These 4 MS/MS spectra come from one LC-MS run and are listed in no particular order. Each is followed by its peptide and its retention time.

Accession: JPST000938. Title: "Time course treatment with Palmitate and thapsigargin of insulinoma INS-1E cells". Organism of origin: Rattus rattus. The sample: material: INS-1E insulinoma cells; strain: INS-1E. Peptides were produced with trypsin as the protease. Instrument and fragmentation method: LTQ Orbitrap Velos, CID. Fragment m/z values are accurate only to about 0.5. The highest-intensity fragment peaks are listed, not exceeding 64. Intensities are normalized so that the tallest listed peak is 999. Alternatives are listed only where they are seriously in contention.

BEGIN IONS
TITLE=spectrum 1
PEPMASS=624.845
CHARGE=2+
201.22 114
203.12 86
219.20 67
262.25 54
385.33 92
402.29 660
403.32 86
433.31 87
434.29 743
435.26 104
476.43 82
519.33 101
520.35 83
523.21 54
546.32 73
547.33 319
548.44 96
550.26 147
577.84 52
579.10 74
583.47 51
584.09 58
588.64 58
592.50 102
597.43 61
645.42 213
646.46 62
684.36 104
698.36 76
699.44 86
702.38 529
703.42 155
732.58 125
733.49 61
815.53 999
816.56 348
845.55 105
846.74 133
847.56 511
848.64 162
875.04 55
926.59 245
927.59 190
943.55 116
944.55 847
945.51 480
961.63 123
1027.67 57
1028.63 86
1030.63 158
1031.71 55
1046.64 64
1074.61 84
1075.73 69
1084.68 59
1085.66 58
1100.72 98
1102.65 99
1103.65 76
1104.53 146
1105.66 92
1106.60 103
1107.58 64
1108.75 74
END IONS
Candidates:
* [iTRAQ8plex]-ELGGADNIR - very strong, 99%
Ion assignments:
815.53 y8
944.55 b7-NH3
434.29 b1
402.29 y3
702.38 y7
847.56 b6
945.51 b7-NH3 M+1
816.56 y8 M+1
547.33 b2
645.42 y6
848.64 b6 M+1
703.42 y7 M+1
732.58 b5
961.63 b7
943.55 b7-H2O
435.26 b1 M+1
519.33 a2
548.44 b2 M+1
385.33 y3-NH3
403.32 y3 M+1
1074.61 b8
1075.73 b8 M+1
1046.64 a8
646.46 y6 M+1
733.49 b5 M+1
RT (min): 30.4

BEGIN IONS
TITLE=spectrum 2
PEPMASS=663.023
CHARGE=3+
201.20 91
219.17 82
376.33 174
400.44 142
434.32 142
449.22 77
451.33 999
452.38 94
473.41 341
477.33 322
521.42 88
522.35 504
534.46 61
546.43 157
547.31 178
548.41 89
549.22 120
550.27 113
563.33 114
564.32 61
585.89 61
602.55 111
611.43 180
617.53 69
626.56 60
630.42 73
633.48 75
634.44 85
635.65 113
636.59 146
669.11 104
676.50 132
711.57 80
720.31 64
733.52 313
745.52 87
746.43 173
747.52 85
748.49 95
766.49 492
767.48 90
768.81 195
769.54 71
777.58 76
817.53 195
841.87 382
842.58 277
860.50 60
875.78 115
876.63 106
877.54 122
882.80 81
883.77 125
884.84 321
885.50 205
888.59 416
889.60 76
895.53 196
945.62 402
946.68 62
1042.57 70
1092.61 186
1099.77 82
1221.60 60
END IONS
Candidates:
* [iTRAQ8plex]-ATPATAAGFEDEAK[iTRAQ8plex] - very strong, 99%
Ion assignments:
451.33 y1
522.35 y2
766.49 y4
888.59 b7
945.62 b8
473.41 b8²⁺
477.33 b2
733.52 b12²⁺
895.53 y5
768.81 b13²⁺
817.53 b6
1092.61 b9
611.43 b10²⁺
376.33 b1
746.43 b5
546.43 a3
434.32 y1-NH3
877.54 y5-H2O
602.55 b10-H2O²⁺
669.11 b11²⁺
748.49 y4-H2O
452.38 y1 M+1
767.48 y4 M+1
747.52 b5 M+1
634.44 y3-NH3
449.22 a2
889.60 b7 M+1
633.48 y3-H2O
1042.57 y6
617.53 a4
946.68 b8 M+1
585.89 y8²⁺
1221.60 b10
RT (min): 49.1

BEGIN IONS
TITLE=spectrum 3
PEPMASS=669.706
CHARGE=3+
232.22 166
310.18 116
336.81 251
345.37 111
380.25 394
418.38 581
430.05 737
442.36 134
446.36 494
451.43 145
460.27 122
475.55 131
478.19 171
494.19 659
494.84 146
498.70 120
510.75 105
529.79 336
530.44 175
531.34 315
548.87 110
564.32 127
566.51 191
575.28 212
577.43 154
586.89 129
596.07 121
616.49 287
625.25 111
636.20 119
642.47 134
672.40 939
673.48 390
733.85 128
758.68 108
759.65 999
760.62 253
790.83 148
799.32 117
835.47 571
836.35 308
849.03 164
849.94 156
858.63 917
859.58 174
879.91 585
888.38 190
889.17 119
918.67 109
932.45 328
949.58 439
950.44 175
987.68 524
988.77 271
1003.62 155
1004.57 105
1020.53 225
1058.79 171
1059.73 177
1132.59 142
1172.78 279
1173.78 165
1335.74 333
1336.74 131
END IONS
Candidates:
* [iTRAQ8plex]-IIEVVEANYPETLGR - very strong, 99%
Ion assignments:
759.65 b4
672.40 y6
858.63 b5
430.05 b5²⁺
418.38 b1 or y7²⁺
835.47 y7
987.68 b6
446.36 y4
949.58 y8
673.48 y6 M+1
529.79 b7²⁺
1335.74 b9
531.34 b2
836.35 y7 M+1
1172.78 b8
988.77 b6 M+1
760.62 b4 M+1
336.81 y6²⁺
1020.53 y9
575.28 y10²⁺ or y5
566.51 y10-H2O²⁺
950.44 y8 M+1
859.58 b5 M+1
1058.79 b7
232.22 y2
1173.78 b8 M+1
1132.59 y10-NH3
642.47 b3-H2O
1336.74 b9 M+1
475.55 y8²⁺
586.89 b8²⁺
345.37 y3
625.25 y11²⁺
510.75 y9²⁺
RT (min): 82.8

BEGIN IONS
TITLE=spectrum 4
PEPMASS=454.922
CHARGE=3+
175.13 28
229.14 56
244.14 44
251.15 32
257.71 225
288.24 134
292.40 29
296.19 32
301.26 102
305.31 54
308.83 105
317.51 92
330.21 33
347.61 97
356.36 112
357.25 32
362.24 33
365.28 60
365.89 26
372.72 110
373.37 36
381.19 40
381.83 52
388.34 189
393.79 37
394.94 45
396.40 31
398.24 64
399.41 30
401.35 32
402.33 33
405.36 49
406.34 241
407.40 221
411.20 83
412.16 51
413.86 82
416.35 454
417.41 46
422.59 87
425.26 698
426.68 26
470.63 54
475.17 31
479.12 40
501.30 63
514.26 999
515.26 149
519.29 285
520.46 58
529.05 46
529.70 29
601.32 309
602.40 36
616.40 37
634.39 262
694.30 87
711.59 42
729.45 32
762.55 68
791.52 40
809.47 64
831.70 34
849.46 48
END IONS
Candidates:
* [iTRAQ8plex]-TLDQSPELR - very strong, 99%
Ion assignments:
514.26 y4
425.26 b5²⁺
416.35 b5-H2O²⁺
601.32 y5
519.29 b2
634.39 b3
406.34 b1
257.71 y4²⁺
515.26 y4 M+1
288.24 y2
356.36 y6-H2O²⁺
372.72 b4-H2O²⁺
301.26 y5²⁺
422.59 y7²⁺
413.86 y7-H2O²⁺
762.55 b4
501.30 b2-H2O
365.28 y6²⁺
520.46 b2 M+1
849.46 b5
616.40 b3-H2O
602.40 y5 M+1
729.45 y6
175.13 y1
RT (min): 38.7